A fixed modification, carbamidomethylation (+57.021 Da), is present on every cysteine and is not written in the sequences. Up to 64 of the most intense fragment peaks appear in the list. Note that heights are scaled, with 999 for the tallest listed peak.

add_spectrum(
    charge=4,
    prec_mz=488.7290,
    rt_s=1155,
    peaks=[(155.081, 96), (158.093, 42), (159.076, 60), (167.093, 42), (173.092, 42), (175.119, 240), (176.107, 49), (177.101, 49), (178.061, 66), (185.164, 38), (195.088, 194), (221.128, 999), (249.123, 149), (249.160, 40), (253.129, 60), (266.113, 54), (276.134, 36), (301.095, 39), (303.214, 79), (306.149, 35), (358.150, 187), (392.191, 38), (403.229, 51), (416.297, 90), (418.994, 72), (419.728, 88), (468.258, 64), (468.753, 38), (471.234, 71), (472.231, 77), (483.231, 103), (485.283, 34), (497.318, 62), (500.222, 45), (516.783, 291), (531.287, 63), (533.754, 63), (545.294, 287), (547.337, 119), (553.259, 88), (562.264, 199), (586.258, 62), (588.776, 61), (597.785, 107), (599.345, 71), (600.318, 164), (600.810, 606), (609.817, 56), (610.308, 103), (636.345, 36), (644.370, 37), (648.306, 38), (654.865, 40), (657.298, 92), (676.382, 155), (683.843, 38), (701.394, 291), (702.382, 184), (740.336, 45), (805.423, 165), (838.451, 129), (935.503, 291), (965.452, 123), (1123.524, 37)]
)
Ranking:
* GHYLN[+0.9840]ATAGTCEEMIKR (confidence 0.99)
PTMs: deamidation on N5
Chemical formula: C81H130N24O28S2
Intensity explained: 32%
Cleavages seen: 15 of 16
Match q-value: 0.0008
Source protein: Ribulose bisphosphate carboxylase large chain (rbcL, Q3C1J4)
Neutral mass: 1950.887 Da
Residues whose order the peaks leave open: G1-H2
Fragment annotation:
m/z 175.119: y1 +R
m/z 303.214: y2 +K
m/z 416.297: y3 +I
m/z 547.337: y4 +M
m/z 676.382: y5 +E
m/z 805.423: y6 +E
m/z 965.452: y7 +C
m/z 483.231: y7++
m/z 533.754: y8++ +T
m/z 1123.524: y9 +G
m/z 562.264: y9++
m/z 597.785: y10++ +A
m/z 648.306: y11++ +T
m/z 195.088: b2 +GH
m/z 358.150: b3 +Y
m/z 471.234: b4 +L
m/z 586.258: b5 +N[+0.9840]
m/z 657.298: b6 +A
m/z 158.093: y1-NH3
m/z 553.259: y9-H2O++
m/z 588.776: y10-H2O++
m/z 740.336: b7-H2O
m/z 167.093: a2

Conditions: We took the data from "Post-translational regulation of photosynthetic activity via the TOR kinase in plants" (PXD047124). Taxon: Nicotiana benthamiana. Conditions of this sample: material: leaf; treatment: AZD-8055 (TOR inhibitor); dose: 10 µM. The peptides come from proteins digested with trypsin. Note that the data were acquired on Q Exactive with HCD fragmentation.